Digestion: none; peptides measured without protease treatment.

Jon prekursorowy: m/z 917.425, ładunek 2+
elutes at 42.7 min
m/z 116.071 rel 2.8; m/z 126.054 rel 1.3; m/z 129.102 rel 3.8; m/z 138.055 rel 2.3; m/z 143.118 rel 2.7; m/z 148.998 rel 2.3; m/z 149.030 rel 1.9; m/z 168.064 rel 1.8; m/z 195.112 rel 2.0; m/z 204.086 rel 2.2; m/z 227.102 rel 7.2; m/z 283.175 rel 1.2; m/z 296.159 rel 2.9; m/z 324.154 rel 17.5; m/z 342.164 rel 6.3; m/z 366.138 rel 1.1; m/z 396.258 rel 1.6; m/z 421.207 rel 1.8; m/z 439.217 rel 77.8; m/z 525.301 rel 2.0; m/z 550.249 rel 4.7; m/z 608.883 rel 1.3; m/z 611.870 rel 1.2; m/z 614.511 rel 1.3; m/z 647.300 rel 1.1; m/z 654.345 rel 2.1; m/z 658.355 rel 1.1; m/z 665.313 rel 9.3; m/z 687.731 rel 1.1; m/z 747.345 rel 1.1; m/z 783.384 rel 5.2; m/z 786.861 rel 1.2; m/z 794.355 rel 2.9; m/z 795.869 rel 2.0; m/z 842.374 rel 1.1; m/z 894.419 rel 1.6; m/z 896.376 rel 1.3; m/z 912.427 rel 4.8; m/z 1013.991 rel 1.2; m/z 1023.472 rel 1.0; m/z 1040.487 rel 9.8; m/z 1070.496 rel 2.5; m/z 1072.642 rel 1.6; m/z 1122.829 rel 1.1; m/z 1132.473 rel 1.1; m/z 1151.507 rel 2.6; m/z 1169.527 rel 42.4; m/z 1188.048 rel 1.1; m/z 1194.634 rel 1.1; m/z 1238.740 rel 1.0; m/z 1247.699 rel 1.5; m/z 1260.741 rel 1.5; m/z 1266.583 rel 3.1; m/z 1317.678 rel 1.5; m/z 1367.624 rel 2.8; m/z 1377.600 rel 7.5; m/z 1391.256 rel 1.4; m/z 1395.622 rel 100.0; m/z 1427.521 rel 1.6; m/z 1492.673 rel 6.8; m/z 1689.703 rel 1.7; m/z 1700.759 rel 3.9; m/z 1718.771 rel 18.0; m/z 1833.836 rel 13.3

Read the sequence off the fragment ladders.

Converting the precursor at m/z 917.425 (2+) to neutral mass gives 1832.835 Da.

y series (read from the C-terminus; start 19.018, water plus a proton):
y1 116.071: +97.053 = P
y3 342.164: +226.093 = a mass that would fit E + P
y4 439.217: +97.053 = P
y6 665.313: +226.096 = a mass that would fit E + P
y7 794.355: +129.042 = E
Taking the last y ion from MH+ leaves 1039.49 = a gap that this step does not resolve

Beginning at a proton (1.007), read the b ions from the N-terminus:
b? 283.175: +282.168 = a gap that this step does not resolve
b? 396.258: +113.083 = L/I
b? 525.301: +129.043 = E
b? 654.345: +129.044 = E
b? 783.384: +129.039 = E
b? 912.427: +129.043 = E
b? 1040.487: +128.060 = Q
b? 1169.527: +129.040 = E
b? 1266.583: +97.056 = P
b? 1395.622: +129.039 = E
b? 1492.673: +97.051 = P
b? 1718.771: +226.098 = a mass that would fit E + P
Interval from the last b ion to the full peptide (MH+ less H2O): 97.06 = P

Combined: [gap 282.168]LEEEEQEPEP[gap 226.098]P. These steps give only the mass of each gap. I and L are not distinguished.

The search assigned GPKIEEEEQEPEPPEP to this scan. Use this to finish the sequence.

GPK accounts for the 282.168 gap (calc. 282.169).
PE accounts for the 226.098 gap (calc. 226.095).
Its calculated mass is 1832.832 Da, and the precursor gives 1832.835.

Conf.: high
Peak labels:
- y1, 116.07
- internal-PP, 195.11
- y2-H2O, 227.10
- b3, 283.18
- y3-H2O, 324.15
- y3, 342.16
- b4, 396.26
- y4-H2O, 421.21
- y4, 439.22
- b5, 525.30
- y5-H2O, 550.25
- y6-H2O, 647.30
- b6, 654.35
- y6, 665.31
- b7, 783.38
- b14-NH3++, 786.86
- y7, 794.36
- b8-H2O, 894.42
- b8, 912.43
- b9, 1040.49
- b10-H2O, 1151.51
- b10, 1169.53
- b11, 1266.58
- a12, 1367.62
- b12-H2O, 1377.60
- b12, 1395.62
- b13, 1492.67
- b15-H2O, 1700.76
- b15, 1718.77
- p, 1833.84